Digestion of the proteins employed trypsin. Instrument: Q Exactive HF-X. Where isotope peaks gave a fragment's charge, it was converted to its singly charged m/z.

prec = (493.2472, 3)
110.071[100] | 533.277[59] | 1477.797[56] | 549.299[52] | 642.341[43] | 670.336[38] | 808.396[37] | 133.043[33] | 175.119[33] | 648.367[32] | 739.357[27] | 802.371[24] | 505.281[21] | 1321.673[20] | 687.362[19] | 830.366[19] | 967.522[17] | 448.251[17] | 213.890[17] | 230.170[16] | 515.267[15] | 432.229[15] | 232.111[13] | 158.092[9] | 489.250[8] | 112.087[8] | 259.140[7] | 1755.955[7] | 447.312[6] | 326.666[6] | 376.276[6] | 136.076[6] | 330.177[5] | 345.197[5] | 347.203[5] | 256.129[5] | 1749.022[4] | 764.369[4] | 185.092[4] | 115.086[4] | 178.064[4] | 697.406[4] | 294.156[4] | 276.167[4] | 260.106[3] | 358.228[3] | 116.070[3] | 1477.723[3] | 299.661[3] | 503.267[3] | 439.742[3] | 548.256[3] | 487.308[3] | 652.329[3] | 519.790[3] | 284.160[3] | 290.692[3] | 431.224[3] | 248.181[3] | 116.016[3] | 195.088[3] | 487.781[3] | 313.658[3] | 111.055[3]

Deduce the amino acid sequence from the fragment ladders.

The precursor's neutral mass is 1476.720 Da, given m/z 493.2472 and charge 3+.

y series, read from the C-terminus, beginning at water plus a proton (19.018):
y1 175.119: +156.101 = R
y2 276.167: +101.048 = T
y3 347.203: +71.036 = A
y4 448.251: +101.048 = T
y5 549.299: +101.048 = T
y6 648.367: +99.068 = V
y7 808.396: +160.029 = C(+57.02)
From the final y ion to the whole peptide (MH+): 669.33 = an unassigned stretch

b series, N-terminal residue first, counted from a proton (1.007):
b1 345.197: +344.190 = D with the terminal +229.16
b2 432.229: +87.032 = S
b3 533.277: +101.048 = T
b4 670.336: +137.059 = H
b5 830.366: +160.030 = C(+57.02)

The peptide assignment is [+229.1629]-DSTHC[+57.0215]VTTATR, for which the calculated mass is 1476.719 Da.

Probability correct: 0.99
Labelled peaks:
110.071  immonium H
112.087  immonium R-NH3
133.043  immonium C(cam)
158.092  y1-NH3
175.119  y1
230.170  cleaved tag
232.111  int(C[+57.0215]V-CO)
259.140  y2-NH3
260.106  int(C[+57.0215]V)
276.167  y2
326.666  b4-H2O(2+)
330.177  y3-NH3
345.197  b1
347.203  y3
431.224  y4-NH3
432.229  b2
448.251  y4
505.281  a3
515.267  b3-H2O
533.277  b3
549.299  y5
642.341  a4
648.367  y6
652.329  b4-H2O
670.336  b4
802.371  a5
808.396  y7
830.366  b5
1477.723  p